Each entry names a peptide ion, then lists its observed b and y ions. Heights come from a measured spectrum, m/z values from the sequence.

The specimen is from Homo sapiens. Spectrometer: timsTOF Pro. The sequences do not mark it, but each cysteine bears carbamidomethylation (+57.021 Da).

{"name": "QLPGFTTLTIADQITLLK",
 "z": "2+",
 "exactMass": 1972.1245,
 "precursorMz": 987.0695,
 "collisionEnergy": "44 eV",
 "peaks": [[242.150, 1.00, "b2"], [260.197, 0.49, "y2"], [373.281, 0.79, "y3"], [396.224, 0.78, "b4"], [474.329, 0.34, "y4"], [543.293, 0.70, "b5"], [587.413, 0.75, "y5"], [644.340, 0.13, "b6"], [715.471, 0.65, "y6"], [745.388, 0.57, "b7"], [830.498, 0.53, "y7"], [858.472, 0.65, "b8"], [901.535, 0.94, "y8"], [959.520, 0.29, "b9"], [1014.619, 0.69, "y9"], [1115.667, 0.44, "y10"], [1228.751, 0.77, "y11"], [1430.846, 0.45, "y13"]]}

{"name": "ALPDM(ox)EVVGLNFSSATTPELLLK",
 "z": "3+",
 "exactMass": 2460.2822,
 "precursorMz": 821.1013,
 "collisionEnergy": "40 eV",
 "peaks": [[260.197, 0.43, "y2"], [356.734, 0.68, "y6++"], [373.281, 0.40, "y3"], [407.258, 0.75, "y7++"], [486.365, 0.37, "y4"], [544.244, 0.66, "b5"], [615.408, 0.45, "y5"], [673.286, 0.53, "b6"], [712.460, 1.00, "y6"], [772.355, 0.43, "b7"], [795.940, 0.80, "y15++"], [813.508, 0.62, "y7"], [871.423, 0.58, "b8"], [914.556, 0.63, "y8"], [928.444, 0.71, "b9"], [985.593, 0.54, "y9"], [1041.529, 0.32, "b10"], [1072.625, 0.66, "y10"], [1139.088, 0.23, "y21++"], [1155.571, 0.20, "b11"], [1159.657, 0.23, "y11"], [1302.640, 0.27, "b12"], [1306.725, 0.11, "y12"], [1590.874, 0.09, "y15"]]}

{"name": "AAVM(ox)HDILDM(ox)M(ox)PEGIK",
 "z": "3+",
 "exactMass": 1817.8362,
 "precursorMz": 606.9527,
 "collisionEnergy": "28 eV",
 "peaks": [[260.197, 0.08, "y2"], [317.218, 0.53, "y3"], [345.678, 0.61, "y6++"], [446.261, 0.40, "y4"], [491.737, 0.95, "b9++"], [526.244, 0.08, "b5"], [543.314, 0.66, "y5"], [565.254, 0.63, "b10++"], [641.271, 0.45, "b6"], [690.349, 0.69, "y6"], [715.836, 0.42, "y12++"], [751.820, 0.50, "b13++"], [754.355, 0.46, "b7"], [789.354, 0.62, "y13++"], [837.384, 0.16, "y7"], [838.888, 1.00, "y14++"], [867.439, 0.38, "b8"], [952.411, 0.46, "y8"], [982.466, 0.23, "b9"], [1129.502, 0.39, "b10"]]}

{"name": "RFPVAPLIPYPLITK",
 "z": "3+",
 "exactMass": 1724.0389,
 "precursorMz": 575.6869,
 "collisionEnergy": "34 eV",
 "peaks": [[248.160, 0.10, "y2"], [286.171, 0.05, "b5++"], [286.194, 0.08, "y5++"], [304.177, 0.11, "b2"], [334.698, 0.06, "b6++"], [361.245, 0.15, "y3"], [367.726, 0.05, "y6++"], [401.230, 0.03, "b3"], [416.252, 0.07, "y7++"], [474.329, 0.03, "y4"], [500.298, 0.14, "b4"], [571.335, 1.00, "b5"], [571.381, 0.41, "y5"], [613.381, 0.04, "y11++"], [668.388, 0.04, "b6"], [711.442, 0.03, "y13++"], [734.445, 0.18, "y6"], [739.450, 0.04, "b13++"], [781.472, 0.41, "b7"], [831.497, 0.14, "y7"], [894.556, 0.13, "b8"], [944.582, 0.06, "y8"], [1057.666, 0.03, "y9"]]}

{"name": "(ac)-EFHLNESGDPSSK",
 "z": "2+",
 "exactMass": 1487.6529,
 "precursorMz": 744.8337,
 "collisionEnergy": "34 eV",
 "peaks": [[319.129, 0.31, "b2"], [418.230, 1.00, "y4"], [456.188, 0.38, "b3"], [533.257, 0.19, "y5"], [569.272, 0.19, "b4"], [590.278, 0.24, "y6"], [677.310, 0.27, "y7"], [683.315, 0.17, "b5"], [806.353, 0.26, "y8"], [812.357, 0.38, "b6"], [899.389, 0.20, "b7"], [920.396, 0.33, "y9"], [956.411, 0.18, "b8"], [1033.480, 0.23, "y10"], [1071.438, 0.30, "b9"], [1170.539, 0.16, "y11"], [1255.523, 0.38, "b11"]]}

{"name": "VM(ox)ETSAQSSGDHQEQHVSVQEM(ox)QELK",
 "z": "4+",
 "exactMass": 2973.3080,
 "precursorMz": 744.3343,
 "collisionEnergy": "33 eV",
 "peaks": [[247.111, 0.60, "b2"], [260.197, 0.28, "y2"], [376.154, 0.20, "b3"], [389.239, 0.37, "y3"], [477.201, 0.66, "b4"], [510.755, 0.45, "y8++"], [517.298, 0.34, "y4"], [603.805, 0.59, "y10++"], [635.271, 1.00, "b6"], [664.333, 0.40, "y5"], [672.335, 0.64, "y11++"], [687.783, 0.27, "b13++"], [736.364, 0.75, "y12++"], [752.304, 0.69, "b14++"], [763.329, 0.49, "b7"], [793.376, 0.43, "y6"], [800.885, 0.52, "y13++"], [816.334, 0.63, "b15++"], [864.915, 0.75, "y14++"], [921.435, 0.45, "y7"], [933.444, 0.51, "y15++"], [977.913, 0.34, "b18++"], [1019.468, 0.38, "y17++"], [1020.503, 0.44, "y8"], [1062.984, 0.87, "y18++"], [1106.500, 0.43, "y19++"], [1107.535, 0.56, "y9"], [1170.530, 0.30, "y20++"], [1206.604, 0.19, "y10"], [1249.564, 0.43, "y22++"], [1343.662, 0.41, "y11"]]}

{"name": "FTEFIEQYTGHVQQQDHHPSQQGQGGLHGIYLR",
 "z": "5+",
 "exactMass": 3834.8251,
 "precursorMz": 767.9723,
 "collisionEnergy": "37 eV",
 "peaks": [[249.123, 0.59, "b2"], [288.203, 0.58, "y2"], [378.166, 1.00, "b3"], [379.719, 0.61, "y6++"], [451.266, 0.77, "y3"], [464.772, 0.69, "y8++"], [493.283, 0.39, "y9++"], [525.234, 0.45, "b4"], [557.312, 0.75, "y10++"], [564.350, 0.48, "y4"], [621.372, 0.58, "y5"], [638.318, 0.57, "b5"], [649.852, 0.52, "y12++"], [677.309, 0.47, "b11++"], [757.397, 0.45, "y14++"], [758.431, 0.55, "y6"], [767.361, 0.55, "b6"], [805.924, 0.52, "y15++"], [874.453, 0.60, "y16++"], [928.536, 0.34, "y8"], [942.982, 0.32, "y17++"], [976.445, 0.41, "b16++"], [985.558, 0.10, "y9"], [1044.974, 0.81, "b17++"], [1064.525, 0.39, "y19++"], [1113.616, 0.11, "y10"], [1170.638, 0.46, "y11"], [1242.118, 0.53, "y22++"], [1298.696, 0.25, "y12"], [1310.647, 0.50, "y23++"]]}

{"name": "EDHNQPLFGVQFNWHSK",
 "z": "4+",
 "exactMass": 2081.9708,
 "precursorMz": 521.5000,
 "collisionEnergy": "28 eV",
 "peaks": [[234.145, 0.30, "y2"], [371.204, 0.44, "y3"], [382.136, 0.47, "b3"], [409.701, 0.39, "y6++"], [496.179, 0.29, "b4"], [557.283, 0.42, "y4"], [624.237, 1.00, "b5"], [625.309, 0.55, "y10++"], [671.326, 0.52, "y5"], [721.290, 0.34, "b6"], [730.378, 0.25, "y12++"], [818.394, 0.43, "y6"], [946.453, 0.08, "y7"], [1102.543, 0.25, "y9"], [1249.611, 0.08, "y10"]]}

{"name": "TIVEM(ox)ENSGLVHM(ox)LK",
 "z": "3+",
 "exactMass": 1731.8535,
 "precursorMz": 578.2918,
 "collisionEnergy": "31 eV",
 "peaks": [[314.207, 0.26, "b3"], [407.232, 0.62, "y3"], [407.236, 0.90, "y7++"], [443.250, 0.51, "b4"], [507.774, 0.30, "y9++"], [544.291, 1.00, "y4"], [590.285, 0.33, "b5"], [643.360, 0.83, "y5"], [645.813, 0.44, "y11++"], [756.444, 0.16, "y6"], [759.868, 0.59, "y13++"], [813.465, 0.57, "y7"], [833.371, 0.19, "b7"], [900.497, 0.30, "y8"], [920.403, 0.08, "b8"], [1014.540, 0.17, "y9"], [1143.583, 0.32, "y10"]]}

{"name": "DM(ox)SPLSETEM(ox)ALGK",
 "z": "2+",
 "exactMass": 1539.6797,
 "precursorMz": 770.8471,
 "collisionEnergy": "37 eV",
 "peaks": [[263.070, 0.72, "b2"], [317.218, 0.57, "y3"], [350.102, 0.76, "b3"], [388.255, 1.00, "y4"], [447.154, 0.55, "b4"], [535.291, 0.82, "y5"], [560.238, 0.65, "b5"], [664.333, 0.50, "y6"], [765.381, 0.47, "y7"], [877.361, 0.27, "b8"], [894.424, 0.59, "y8"], [981.456, 0.57, "y9"], [1094.540, 0.40, "y10"], [1153.439, 0.28, "b10"], [1191.593, 0.26, "y11"], [1224.476, 0.46, "b11"], [1278.625, 0.62, "y12"]]}

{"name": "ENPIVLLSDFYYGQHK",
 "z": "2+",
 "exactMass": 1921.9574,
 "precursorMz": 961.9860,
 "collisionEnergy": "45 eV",
 "peaks": [[244.093, 0.67, "b2"], [454.230, 0.98, "b4"], [469.252, 0.56, "y4"], [553.298, 0.51, "b5"], [632.315, 1.00, "y5"], [666.382, 0.48, "b6"], [779.466, 0.54, "b7"], [795.378, 0.83, "y6"], [866.498, 0.79, "b8"], [1144.506, 0.71, "y9"], [1257.590, 0.38, "y10"], [1370.674, 0.11, "y11"], [1469.742, 0.30, "y12"]]}

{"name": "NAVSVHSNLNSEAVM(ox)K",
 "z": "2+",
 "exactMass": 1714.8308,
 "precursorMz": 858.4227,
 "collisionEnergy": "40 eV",
 "peaks": [[285.156, 0.34, "b3"], [294.148, 0.24, "y2"], [372.188, 0.26, "b4"], [393.217, 0.33, "y3"], [464.254, 0.31, "y4"], [471.256, 0.74, "b5"], [593.296, 0.35, "y5"], [608.315, 1.00, "b6"], [680.328, 0.69, "y6"], [695.347, 0.35, "b7"], [794.371, 0.33, "y7"], [809.390, 0.16, "b8"], [907.455, 0.23, "y8"], [922.474, 0.40, "b9"], [1021.498, 0.35, "y9"], [1036.517, 0.35, "b10"], [1108.530, 0.21, "y10"], [1123.549, 0.37, "b11"], [1245.589, 0.14, "y11"], [1252.592, 0.16, "b12"], [1323.629, 0.26, "b13"], [1422.697, 0.13, "b14"], [1431.690, 0.08, "y13"]]}

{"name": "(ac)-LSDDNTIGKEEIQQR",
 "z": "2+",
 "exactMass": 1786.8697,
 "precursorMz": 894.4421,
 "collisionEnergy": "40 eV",
 "peaks": [[303.178, 0.88, "y2"], [431.236, 0.25, "y3"], [473.188, 0.73, "b4"], [544.320, 0.37, "y4"], [587.231, 0.56, "b5"], [673.363, 0.27, "y5"], [688.278, 0.80, "b6"], [802.405, 1.00, "y6"], [930.500, 0.23, "y7"], [986.479, 0.31, "b9"], [987.522, 0.78, "y8"], [1100.606, 0.39, "y9"], [1115.521, 0.22, "b10"], [1201.654, 0.53, "y10"], [1244.564, 0.43, "b11"], [1545.750, 0.35, "y13"]]}